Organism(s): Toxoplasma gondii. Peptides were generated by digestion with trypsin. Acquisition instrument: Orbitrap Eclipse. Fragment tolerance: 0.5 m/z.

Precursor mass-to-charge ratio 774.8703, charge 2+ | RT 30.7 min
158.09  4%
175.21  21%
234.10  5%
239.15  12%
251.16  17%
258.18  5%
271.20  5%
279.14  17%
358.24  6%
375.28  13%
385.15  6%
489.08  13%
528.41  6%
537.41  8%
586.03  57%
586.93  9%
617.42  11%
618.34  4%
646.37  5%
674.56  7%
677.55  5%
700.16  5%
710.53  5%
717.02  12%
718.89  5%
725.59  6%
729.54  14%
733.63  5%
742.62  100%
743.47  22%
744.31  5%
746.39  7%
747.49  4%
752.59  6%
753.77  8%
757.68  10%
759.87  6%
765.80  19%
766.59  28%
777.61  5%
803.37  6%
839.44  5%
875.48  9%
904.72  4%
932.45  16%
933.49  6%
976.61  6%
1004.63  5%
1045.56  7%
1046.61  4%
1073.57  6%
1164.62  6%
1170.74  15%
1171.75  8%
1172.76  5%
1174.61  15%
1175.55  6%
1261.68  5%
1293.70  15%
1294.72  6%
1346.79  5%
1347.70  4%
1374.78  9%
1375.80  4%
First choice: VREC(+57.02)EEEIESLR
Confidence: 0.99
Modifications: carbamidomethylation on C4 | Monoisotopic mass: 1547.7250 Da | Cleavages seen: 11 of 11 | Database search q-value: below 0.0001 | Taxon: Toxoplasma gondii | Residues whose order the peaks leave open: none
Fragment ions: 175.21 [y1] | 765.80 [prec-H2O²⁺] | 932.45 [b7] | 1174.61 [b9] | 1293.70 [y10] | 729.54 [y6-NH3] | 375.28 [y3] | 239.15 [b2-NH3] | 617.42 [y5] | 875.48 [y7] | 1374.78 [b11] | 746.39 [y6] | 1045.56 [b8] | 1175.55 [b9 iso1] | 1294.72 [y10 iso1] | 803.37 [b6] | 725.59 [y11²⁺] | 1164.62 [y9] | 385.15 [b3] | 358.24 [y3-NH3] | 528.41 [b4-NH3] | 933.49 [b7 iso1] | 646.37 [a5] | 271.20 [y2-NH3] | 1261.68 [b10] | 1346.79 [a11] | 1004.63 [y8] | 158.09 [y1-NH3] | 747.49 [y6 iso1] | 1375.80 [b11 iso1] | 618.34 [y5 iso1] | 1046.61 [b8 iso1]